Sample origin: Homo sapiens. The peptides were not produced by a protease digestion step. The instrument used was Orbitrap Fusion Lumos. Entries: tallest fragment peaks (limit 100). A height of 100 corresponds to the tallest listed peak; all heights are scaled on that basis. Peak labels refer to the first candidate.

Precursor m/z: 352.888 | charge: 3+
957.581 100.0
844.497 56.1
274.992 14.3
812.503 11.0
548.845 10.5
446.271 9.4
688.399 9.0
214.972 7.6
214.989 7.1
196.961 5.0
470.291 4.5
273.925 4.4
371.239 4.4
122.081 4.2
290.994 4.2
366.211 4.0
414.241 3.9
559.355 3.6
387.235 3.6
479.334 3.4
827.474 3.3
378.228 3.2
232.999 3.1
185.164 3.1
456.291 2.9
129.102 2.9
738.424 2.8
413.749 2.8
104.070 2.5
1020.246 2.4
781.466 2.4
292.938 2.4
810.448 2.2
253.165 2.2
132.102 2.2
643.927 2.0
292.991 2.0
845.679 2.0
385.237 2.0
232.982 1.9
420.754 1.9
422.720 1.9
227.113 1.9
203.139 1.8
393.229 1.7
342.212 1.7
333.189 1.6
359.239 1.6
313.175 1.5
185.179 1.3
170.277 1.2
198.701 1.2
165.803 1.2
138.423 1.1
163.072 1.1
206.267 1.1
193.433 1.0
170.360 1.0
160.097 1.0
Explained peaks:
| m/z | ion |
|---|---|
| 132.102 | y1 |
| 185.164 | a2 |
| 203.139 | y2 |
| 342.212 | y3-NH3 |
| 359.239 | y3 |
| 413.749 | y7-H2O^2+ |
| 414.241 | y7-NH3^2+ |
| 446.271 | y4 |
| 470.291 | y8-H2O^2+ |
| 559.355 | y5 |
| 688.399 | y6 |
| 827.474 | y7-NH3 |
| 844.497 | y7 |
| 957.581 | y8 |
Peptide candidates:
1. VIRELSRAL: very high, 99%
Modifications: none | Molecular formula: C46H85N15O13 | Theoretical neutral mass: 1055.6451 Da | Matched intensity: 58% | Cleavages seen: 8 of 8 | Organism: Homo sapiens